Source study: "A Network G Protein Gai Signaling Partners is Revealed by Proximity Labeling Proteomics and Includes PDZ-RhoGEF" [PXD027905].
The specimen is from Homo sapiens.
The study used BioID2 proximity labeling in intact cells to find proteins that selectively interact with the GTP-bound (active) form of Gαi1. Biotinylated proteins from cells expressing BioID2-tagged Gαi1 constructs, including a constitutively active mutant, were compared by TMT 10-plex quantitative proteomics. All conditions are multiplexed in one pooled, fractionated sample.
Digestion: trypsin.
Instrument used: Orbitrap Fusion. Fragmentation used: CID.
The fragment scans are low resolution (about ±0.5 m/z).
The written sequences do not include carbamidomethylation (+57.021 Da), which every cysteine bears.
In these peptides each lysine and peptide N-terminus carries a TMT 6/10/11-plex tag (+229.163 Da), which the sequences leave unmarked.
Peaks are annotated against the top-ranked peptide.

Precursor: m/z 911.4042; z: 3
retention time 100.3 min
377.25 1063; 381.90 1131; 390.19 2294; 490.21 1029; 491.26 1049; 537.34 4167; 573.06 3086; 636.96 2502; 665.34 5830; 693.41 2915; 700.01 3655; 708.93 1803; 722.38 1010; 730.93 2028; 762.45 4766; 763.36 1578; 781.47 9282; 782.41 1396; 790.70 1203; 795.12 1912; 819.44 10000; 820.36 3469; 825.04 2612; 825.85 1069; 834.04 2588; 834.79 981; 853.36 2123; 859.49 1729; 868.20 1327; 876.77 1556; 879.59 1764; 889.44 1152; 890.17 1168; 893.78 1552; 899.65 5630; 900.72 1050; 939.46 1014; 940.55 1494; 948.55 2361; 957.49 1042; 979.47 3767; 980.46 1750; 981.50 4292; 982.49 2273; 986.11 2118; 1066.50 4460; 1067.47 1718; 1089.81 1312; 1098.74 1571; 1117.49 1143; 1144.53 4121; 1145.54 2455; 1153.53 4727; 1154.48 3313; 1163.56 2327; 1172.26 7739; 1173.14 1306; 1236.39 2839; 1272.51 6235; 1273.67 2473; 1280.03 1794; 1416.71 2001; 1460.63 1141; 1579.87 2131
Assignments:
* 377.25 = b1
* 381.90 = y6++
* 390.19 = y3
* 490.21 = y8++
* 491.26 = b6++
* 537.34 = y4
* 636.96 = b8++
* 665.34 = y5
* 693.41 = b4
* 700.01 = b10-H2O++
* 708.93 = b10++
* 730.93 = y13++
* 762.45 = y6
* 763.36 = y6 iso1
* 781.47 = b11-H2O++
* 790.70 = b11++
* 795.12 = y14++
* 819.44 = y7
* 820.36 = y7 iso1
* 825.04 = b12-H2O++
* 834.04 = b12++
* 853.36 = b5
* 940.55 = y16++
* 948.55 = b14-H2O++
* 957.49 = b14++
* 979.47 = y8
* 980.46 = y8 iso1
* 981.50 = b6
* 982.49 = b6 iso1
* 986.11 = b15++
* 1066.50 = y9
* 1067.47 = y9 iso1
* 1098.74 = b17++
* 1144.53 = b7
* 1145.54 = b7 iso1
* 1153.53 = y10
* 1154.48 = y10 iso1
* 1172.26 = b18++
* 1236.39 = b19++
* 1272.51 = b8
* 1273.67 = b8 iso1
* 1280.03 = b20++
* 1416.71 = b10
* 1460.63 = y13
* 1579.87 = b11
Candidate: FSTQCQYQGSYSSCGPQFQSR
Assignment confidence: 99%
Could also be: nothing close
PTMs: only the fixed ones
Molecular formula: C113[13C]4H171N32[15N]O39S2
Backbone bonds with an ion: 17 of 20
Taxon: Homo sapiens
Observed mass: 2731.191 Da
Residues whose order the peaks leave open: S2-Q4, G9-S10